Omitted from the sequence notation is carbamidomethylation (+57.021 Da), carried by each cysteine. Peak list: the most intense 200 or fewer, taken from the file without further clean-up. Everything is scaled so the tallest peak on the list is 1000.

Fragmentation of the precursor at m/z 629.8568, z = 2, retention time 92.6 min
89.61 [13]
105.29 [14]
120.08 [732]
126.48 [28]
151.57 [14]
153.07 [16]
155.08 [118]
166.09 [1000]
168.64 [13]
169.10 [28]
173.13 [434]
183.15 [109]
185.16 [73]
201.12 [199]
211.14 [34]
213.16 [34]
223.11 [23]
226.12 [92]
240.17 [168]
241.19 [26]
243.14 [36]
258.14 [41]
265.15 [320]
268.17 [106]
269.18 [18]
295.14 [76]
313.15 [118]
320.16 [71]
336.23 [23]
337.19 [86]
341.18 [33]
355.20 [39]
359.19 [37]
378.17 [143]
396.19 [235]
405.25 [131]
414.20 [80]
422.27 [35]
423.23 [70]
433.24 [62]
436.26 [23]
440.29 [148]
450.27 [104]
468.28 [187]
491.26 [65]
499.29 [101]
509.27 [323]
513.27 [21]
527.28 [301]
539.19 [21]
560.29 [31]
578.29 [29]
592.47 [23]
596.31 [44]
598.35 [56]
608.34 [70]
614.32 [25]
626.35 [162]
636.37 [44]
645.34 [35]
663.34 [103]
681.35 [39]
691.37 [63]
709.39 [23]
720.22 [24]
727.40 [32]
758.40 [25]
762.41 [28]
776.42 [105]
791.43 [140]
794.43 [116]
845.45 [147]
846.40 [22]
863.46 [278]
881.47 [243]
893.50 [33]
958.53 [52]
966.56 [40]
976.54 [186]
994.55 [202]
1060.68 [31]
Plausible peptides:
1) SIGPIPAGSTLVF (99%)
Modified residues: none; Chemical formula: C59H95N13O17; Calculated mass: 1257.6969 Da; Precursor mass error: +1.7 ppm; Share of listed intensity explained: 65%; Backbone bonds with an ion: 8 of 12; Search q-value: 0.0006; Neutral mass: 1257.699 Da; Cleavage: one end was not made by the enzyme
Ions assigned: 120.08 [Imm-F], 155.08 [internal-GP], 166.09 [y1], 169.10 [internal-PA], 173.13 [a2], 183.15 [internal-PI-CO], 185.16 [internal-LV-CO], 201.12 [b2], 211.14 [internal-PI], 213.16 [internal-LV], 226.12 [internal-PAG], 258.14 [b3], 265.15 [y2], 268.17 [internal-IGP], 313.15 [internal-PAGS], 337.19 [b4-H2O], 355.20 [b4], 359.19 [internal-GSTL], 414.20 [internal-PAGST], 436.26 [internal-PIPAG], 440.29 [a5], 450.27 [b5-H2O], 468.28 [b5], 527.28 [internal-PAGSTL], 636.37 [b7], 762.41 [b9-H2O], 791.43 [y8], 863.46 [b10-H2O], 881.47 [b10], 966.56 [a11], 976.54 [b11-H2O], 994.55 [b11]

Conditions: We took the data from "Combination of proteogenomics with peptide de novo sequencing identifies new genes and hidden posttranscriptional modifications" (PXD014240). The biological source of the sample is Sordaria macrospora. Conditions of this sample: strain: R19027 (wild type); genotype: wild type; genome: PRJNA391581; material: mycelium; time: 7 days; medium: BMM liquid medium; method: trypsin digestion, pH 8. Protease: trypsin.